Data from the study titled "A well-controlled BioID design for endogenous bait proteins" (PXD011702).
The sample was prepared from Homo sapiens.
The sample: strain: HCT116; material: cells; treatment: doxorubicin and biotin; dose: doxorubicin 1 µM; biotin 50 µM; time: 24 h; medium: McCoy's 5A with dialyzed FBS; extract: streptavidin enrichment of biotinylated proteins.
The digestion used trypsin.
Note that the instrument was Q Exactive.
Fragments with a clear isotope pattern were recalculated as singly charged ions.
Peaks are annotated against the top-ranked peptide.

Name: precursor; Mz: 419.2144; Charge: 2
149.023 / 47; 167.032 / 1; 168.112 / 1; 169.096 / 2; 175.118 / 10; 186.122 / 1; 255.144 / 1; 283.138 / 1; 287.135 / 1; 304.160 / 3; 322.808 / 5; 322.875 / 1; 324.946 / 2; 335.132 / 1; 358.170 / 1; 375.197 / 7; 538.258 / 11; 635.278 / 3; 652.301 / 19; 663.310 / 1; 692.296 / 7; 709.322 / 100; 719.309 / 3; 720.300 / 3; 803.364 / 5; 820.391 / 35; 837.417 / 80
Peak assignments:
  175.118 y1 +R
  304.160 y2 +E
  375.197 y3 +A
  538.258 y4 +Y
  652.301 y5 +N
  709.322 y6 +G
  186.122 b2 +KG
  663.310 b6
  287.135 y2-NH3
  358.170 y3-NH3
  635.278 y5-NH3
  692.296 y6-NH3
  168.112 b2-H2O
  169.096 b2-NH3
  283.138 b3-NH3
  837.417 prec
  335.132 internal GNY
Call: KGNYAER (prob. 0.99)
Mods: none
Calculated mass: 836.4141 Da
Precursor mass error: +0.2 ppm
Backbone bonds with an ion: 6 of 6
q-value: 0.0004